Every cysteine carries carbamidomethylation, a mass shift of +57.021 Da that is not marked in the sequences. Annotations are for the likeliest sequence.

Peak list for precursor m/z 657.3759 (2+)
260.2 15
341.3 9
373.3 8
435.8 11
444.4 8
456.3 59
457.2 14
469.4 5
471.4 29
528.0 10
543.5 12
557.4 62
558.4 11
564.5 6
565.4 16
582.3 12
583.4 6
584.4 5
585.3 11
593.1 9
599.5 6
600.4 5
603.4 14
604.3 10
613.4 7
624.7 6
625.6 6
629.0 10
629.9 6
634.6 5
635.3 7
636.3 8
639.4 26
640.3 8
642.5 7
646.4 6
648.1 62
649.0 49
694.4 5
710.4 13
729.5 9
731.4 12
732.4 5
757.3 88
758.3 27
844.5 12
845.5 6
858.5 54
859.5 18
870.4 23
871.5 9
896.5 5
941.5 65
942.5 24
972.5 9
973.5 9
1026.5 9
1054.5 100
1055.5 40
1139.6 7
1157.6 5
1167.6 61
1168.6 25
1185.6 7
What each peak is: 260.2 [y_2 +LK]; 373.3 [y_3 +L]; 444.4 [y_4 +A]; 557.4 [y_5 +I]; 729.5 [y_7 +GD]; 858.5 [y_8 +E]; 973.5 [y_9 +D]; 1157.6 [y_11 +AL]; 341.3 [b_3 +RAL]; 456.3 [b_4 +D]; 585.3 [b_5 +E]; 642.5 [b_6 +G]; 757.3 [b_7 +D]; 870.4 [b_8 +I]; 435.8 [b_8++]; 941.5 [b_9 +A]; 471.4 [b_9++]; 1054.5 [b_10 +L]; 528.0 [b_10++]; 1167.6 [b_11 +L]; 1026.5 [a_10]; 648.1 [precursor-H2O++]; 457.2 [b_4 isotope]; 558.4 [y_5 isotope]; 758.3 [b_7 isotope]; 859.5 [y_8 isotope]; 871.5 [b_8 isotope]; 942.5 [b_9 isotope]; 1055.5 [b_10 isotope]; 1168.6 [b_11 isotope]
Suggested sequence: RALDEGDIALLK (0.99)
PTMs: none; Elemental formula: C57H100N16O19; Monoisotopic mass: 1312.7351 Da; Precursor mass error: +1.7 ppm; Backbone bonds with an ion: 10 of 11; Neutral mass: 1312.737 Da; Peptide ends: one end was not made by the enzyme; Order taken from the database: A2-L3

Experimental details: Recorded for this sample: run type: standard; material: synthetic tryptic peptide pool. Instrument: Orbitrap Fusion ETD, CID. Fragments were measured at unit resolution, so match them within 0.5 m/z. No biological sample was used; the peptides were synthesised.